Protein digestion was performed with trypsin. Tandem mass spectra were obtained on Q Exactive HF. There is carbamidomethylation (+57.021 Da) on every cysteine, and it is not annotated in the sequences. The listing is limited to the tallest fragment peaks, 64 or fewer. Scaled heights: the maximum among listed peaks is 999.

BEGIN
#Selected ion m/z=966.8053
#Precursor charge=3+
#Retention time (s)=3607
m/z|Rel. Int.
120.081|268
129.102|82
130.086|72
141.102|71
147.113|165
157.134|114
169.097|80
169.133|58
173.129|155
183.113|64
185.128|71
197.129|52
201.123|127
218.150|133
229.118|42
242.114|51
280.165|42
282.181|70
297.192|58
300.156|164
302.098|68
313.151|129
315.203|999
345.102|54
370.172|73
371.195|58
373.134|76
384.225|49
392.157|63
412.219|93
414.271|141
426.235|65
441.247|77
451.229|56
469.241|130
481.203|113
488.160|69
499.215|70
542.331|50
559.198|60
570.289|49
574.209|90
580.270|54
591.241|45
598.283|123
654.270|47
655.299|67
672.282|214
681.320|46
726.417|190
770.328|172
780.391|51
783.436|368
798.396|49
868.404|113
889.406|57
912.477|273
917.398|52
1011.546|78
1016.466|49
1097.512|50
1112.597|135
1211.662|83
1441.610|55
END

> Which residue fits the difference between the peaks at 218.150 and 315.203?
The step is 97.053; proline (P) has residue mass 97.053 and matches it.

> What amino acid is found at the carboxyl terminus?
K (lysine).

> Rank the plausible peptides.
AIDAN[+0.9840]GEPVTQGGDDFVVTVEGPSGAVPAK
Certainty: 0.95
Alternatives: none

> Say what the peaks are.
147.113  y1
218.150  y2
315.203  y3
414.271  y4
542.331  y6
726.417  y8
783.436  y9
912.477  y10
1011.546  y11
1112.597  y12
1211.662  y13
185.128  b2
300.156  b3
371.195  b4
672.282  b7
868.404  b9
1097.512  b11
1441.610  b15
129.102  y1-H2O
130.086  y1-NH3
201.123  y2-NH3
297.192  y3-H2O
654.270  b7-H2O
157.134  a2
141.102  int(PA-CO)
169.097  int(PA)
169.133  int(PV-CO)
197.129  int(PV)
229.118  int(ID)
242.114  int(GPS)
302.098  int(DAN[+0.9840])
313.151  int(PSGA)
345.102  int(GGDD)
373.134  int(AN[+0.9840]GE)
412.219  int(PSGAV)
426.235  int(PVTQ)
120.081  immonium F

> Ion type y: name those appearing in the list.
y1, y2, y3, y4, y6, y8, y9, y10, y11, y12 and y13.